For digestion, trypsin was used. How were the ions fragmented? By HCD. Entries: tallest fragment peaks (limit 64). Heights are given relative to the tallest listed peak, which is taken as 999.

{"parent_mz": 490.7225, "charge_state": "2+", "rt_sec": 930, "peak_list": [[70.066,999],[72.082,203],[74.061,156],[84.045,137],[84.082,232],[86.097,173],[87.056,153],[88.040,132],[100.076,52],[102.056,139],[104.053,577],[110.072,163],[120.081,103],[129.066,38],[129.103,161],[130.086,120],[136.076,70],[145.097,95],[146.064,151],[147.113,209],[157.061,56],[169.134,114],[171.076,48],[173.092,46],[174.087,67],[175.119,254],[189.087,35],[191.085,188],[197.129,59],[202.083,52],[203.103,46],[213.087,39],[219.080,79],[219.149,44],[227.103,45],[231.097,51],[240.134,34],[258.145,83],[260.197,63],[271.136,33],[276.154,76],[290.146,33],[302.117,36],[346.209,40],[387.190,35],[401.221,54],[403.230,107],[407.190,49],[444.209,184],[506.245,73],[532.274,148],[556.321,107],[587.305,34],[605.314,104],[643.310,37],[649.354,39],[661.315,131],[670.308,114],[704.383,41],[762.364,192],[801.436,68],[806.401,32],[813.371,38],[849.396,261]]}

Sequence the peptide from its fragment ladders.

Neutral precursor mass: 979.430 Da, from m/z 490.7225 at charge 2+.

From the C-terminus, the y series, with water plus one proton (19.018) as its origin:
y1 175.119: +156.101 = R
y2 290.146: +115.027 = D
y3 403.230: +113.084 = L/I
y4 532.274: +129.044 = E
y5 661.315: +129.041 = E
y6 762.364: +101.049 = T
y7 849.396: +87.032 = S
Last y ion to whole peptide (MH+): 131.04 = M

The peptide assignment is MSTEEIDR, for which the calculated mass is 979.428 Da. Note that the steps do not separate L from I.

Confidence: 0.99
Annotated peaks:
* 74.061 = Imm-T
* 84.045 = Imm-E-18
* 86.097 = Imm-L/I
* 88.040 = Imm-D
* 102.056 = Imm-E
* 104.053 = Imm-M
* 175.119 = y1
* 191.085 = a2
* 219.080 = b2
* 290.146 = y2
* 302.117 = b3-18
* 403.230 = y3
* 532.274 = y4
* 643.310 = y5-18
* 661.315 = y5
* 762.364 = y6
* 849.396 = y7